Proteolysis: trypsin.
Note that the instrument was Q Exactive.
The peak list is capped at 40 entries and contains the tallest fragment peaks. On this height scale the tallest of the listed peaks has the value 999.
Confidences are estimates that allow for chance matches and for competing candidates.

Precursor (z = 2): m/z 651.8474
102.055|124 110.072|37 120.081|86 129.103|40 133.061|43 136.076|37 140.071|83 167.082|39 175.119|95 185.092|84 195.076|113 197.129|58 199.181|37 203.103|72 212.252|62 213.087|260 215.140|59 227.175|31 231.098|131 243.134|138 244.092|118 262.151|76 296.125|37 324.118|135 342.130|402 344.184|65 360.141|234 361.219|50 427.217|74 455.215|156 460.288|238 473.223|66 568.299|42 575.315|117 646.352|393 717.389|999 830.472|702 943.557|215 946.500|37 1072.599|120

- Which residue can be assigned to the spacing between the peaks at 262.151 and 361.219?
  The interval measures 99.068 and matches valine (V), residue mass 99.068.

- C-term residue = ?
  R, that is, arginine.

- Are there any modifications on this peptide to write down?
  No, there is none to report.

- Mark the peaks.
  175.119: y1 +R
262.151: y2 +S
361.219: y3 +V
460.288: y4 +V
575.315: y5 +D
646.352: y6 +A
717.389: y7 +A
830.472: y8 +L
943.557: y9 +L
1072.599: y10 +E
231.098: b2 +ET
360.141: b3 +E
473.223: b4 +L
213.087: b2-H2O
342.130: b3-H2O
455.215: b4-H2O
568.299: b5-H2O
102.055: a1
203.103: a2
199.181: int LL-CO
215.140: int EL-CO
227.175: int LL
243.134: int EL
344.184: int TEL

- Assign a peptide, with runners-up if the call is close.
  ETELLAADVVSR (99%)

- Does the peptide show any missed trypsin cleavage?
  There are none.